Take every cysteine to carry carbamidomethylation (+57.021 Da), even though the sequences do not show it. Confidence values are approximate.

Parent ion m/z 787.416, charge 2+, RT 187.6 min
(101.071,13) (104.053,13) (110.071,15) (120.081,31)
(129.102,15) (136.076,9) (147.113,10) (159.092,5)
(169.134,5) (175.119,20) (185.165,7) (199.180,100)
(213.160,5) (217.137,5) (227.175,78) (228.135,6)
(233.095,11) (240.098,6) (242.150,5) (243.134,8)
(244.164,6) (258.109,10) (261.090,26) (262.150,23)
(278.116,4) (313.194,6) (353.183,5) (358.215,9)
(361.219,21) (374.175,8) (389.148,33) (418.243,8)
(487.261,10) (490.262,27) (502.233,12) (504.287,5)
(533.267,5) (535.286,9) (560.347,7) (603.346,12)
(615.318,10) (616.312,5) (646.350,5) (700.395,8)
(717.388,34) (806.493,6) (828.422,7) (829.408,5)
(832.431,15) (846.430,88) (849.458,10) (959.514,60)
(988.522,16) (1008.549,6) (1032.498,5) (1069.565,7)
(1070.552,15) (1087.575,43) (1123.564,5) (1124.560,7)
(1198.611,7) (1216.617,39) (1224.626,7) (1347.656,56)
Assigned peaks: imm. Q at 101.071, imm. M at 104.053, y1 at 175.119, a2 at 199.180, b2 at 227.175, int(NL) at 228.135, int(ME-CO) at 233.095, int(EQ-H2O) at 240.098, int(QI) at 242.150, int(IE) at 243.134, int(EQ) at 258.109, int(ME) at 261.090, y2 at 262.150, b3 at 358.215, y3 at 361.219, int(IME) at 374.175, int(MEQ) at 389.148, b4 at 487.261, y4 at 490.262, int(IMEQ) at 502.233, y9-H2O²⁺ at 535.286, y5 at 603.346, b5 at 615.318, y6 at 717.388, y7-H2O at 828.422, y7-NH3 at 829.408, y7 at 846.430, y8 at 959.514, y9-H2O at 1069.565, y9-NH3 at 1070.552, y9 at 1087.575, y10-H2O at 1198.611, y10 at 1216.617, y11 at 1347.656
Leading candidate: IIMEQIENLEVSR (prob. 0.99)
Mods: none | Theoretical neutral mass: 1572.8181 Da | Share of listed intensity explained: 77% | Species: Homo sapiens | Measured neutral mass: 1572.817 Da | Stretches of unproven order: none

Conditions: The sample comes from Homo sapiens. Experimental condition: material: ejaculated spermatozoa. Proteins were subjected to digestion with trypsin. These are HCD spectra.